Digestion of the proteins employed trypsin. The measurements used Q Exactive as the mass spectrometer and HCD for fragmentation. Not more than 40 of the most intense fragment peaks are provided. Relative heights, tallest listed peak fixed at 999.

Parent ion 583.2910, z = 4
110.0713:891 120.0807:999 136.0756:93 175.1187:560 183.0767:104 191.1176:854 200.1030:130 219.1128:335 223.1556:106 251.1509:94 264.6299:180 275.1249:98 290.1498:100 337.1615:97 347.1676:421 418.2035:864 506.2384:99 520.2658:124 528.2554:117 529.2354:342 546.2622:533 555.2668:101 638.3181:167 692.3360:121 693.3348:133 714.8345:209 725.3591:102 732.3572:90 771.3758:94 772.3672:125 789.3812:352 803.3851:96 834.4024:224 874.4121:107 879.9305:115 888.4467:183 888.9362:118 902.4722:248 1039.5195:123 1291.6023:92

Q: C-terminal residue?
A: Arginine, R.

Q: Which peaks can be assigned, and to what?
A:
| m/z | ion |
|---|---|
| 120.0807 | imm. F |
| 110.0713 | imm. H |
| 418.2035 | b4 |
| 191.1176 | a2 |
| 175.1187 | y1 |
| 546.2622 | y5 |
| 347.1676 | y3 |
| 789.3812 | y8 |
| 529.2354 | y5-NH3 |
| 219.1128 | b2 |
| 902.4722 | y9 |
| 834.4024 | b16-H2O^2 |
| 714.8345 | b13^2 |
| 888.4467 | y17^2 |
| 264.6299 | y5-H2O^2 |
| 638.3181 | b18^3 |
| 200.1030 | internal-AQ |
| 772.3672 | y8-NH3 |
| 520.2658 | y10^2 |
| 1039.5195 | y10 |
| 528.2554 | b10^2 |
| 879.9305 | y17-NH3^2 |
| 223.1556 | internal-HI-CO |
| 725.3591 | b7 |
| 555.2668 | b5 |
| 290.1498 | b3 |
| 275.1249 | internal-HH |
| 337.1615 | internal-AQH |
| 803.3851 | y15^2 |
| 251.1509 | internal-HI |
| 771.3758 | b14^2 |
| 1291.6023 | b12 |
| 732.3572 | y7 |

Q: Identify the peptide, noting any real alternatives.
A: AFAQHGLTDNVHHIGSVQAGDR (secure, 99%)

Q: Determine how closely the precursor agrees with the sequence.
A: The calculated m/z is 583.2901, so the error is +1.6 ppm.

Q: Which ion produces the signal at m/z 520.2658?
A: The peak at m/z 520.2658 is assigned to y10^2, which represents the last 10 residues (HIGSVQAGDR), charge 2+.